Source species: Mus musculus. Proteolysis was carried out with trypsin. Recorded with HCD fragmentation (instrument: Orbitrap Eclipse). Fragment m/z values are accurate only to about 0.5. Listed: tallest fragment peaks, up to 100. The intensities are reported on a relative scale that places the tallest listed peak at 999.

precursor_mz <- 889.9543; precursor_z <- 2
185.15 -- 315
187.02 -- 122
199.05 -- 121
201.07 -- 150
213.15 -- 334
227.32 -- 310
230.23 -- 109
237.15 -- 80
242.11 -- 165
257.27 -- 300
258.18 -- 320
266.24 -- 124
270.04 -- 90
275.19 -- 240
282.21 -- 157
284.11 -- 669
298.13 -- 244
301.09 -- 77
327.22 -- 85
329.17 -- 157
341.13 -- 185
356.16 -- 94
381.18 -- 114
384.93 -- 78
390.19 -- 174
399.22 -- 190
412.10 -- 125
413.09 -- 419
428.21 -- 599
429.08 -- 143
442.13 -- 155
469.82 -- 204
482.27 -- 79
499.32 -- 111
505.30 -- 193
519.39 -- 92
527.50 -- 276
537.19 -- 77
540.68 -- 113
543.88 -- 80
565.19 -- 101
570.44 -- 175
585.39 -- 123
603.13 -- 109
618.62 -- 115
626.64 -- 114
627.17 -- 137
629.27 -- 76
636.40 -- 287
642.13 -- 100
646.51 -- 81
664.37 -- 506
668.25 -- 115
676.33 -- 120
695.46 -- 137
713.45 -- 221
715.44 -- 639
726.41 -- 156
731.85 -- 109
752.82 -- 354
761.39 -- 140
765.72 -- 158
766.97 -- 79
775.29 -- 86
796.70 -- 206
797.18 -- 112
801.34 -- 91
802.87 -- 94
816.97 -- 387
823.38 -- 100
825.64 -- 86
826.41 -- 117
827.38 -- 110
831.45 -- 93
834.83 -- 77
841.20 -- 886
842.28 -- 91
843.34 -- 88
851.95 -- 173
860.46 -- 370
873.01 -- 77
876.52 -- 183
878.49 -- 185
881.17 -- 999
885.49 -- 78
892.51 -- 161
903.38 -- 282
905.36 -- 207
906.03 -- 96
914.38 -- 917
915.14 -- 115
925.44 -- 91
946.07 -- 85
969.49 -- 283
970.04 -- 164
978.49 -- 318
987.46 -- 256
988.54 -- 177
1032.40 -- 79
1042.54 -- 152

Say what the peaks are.
187.02 b2
258.18 y2-NH3
275.19 y2
282.21 b3-H2O
390.19 y3
428.21 b4
429.08 b4 isotope
499.32 a5
519.39 y4
636.40 a6
664.37 b6
676.33 y11++
761.39 b7
816.97 b14++
876.52 b8
881.17 p-H2O++
885.49 y7-H2O
903.38 y7

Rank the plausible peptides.
VSLQVHPDRVEEDQK
Confidence: 0.99

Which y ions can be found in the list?
y2, y3, y4, y7 and y11.

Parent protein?
DnaJ homolog subfamily C member 9 (Dnajc9, Q91WN1), residues 38 to 52.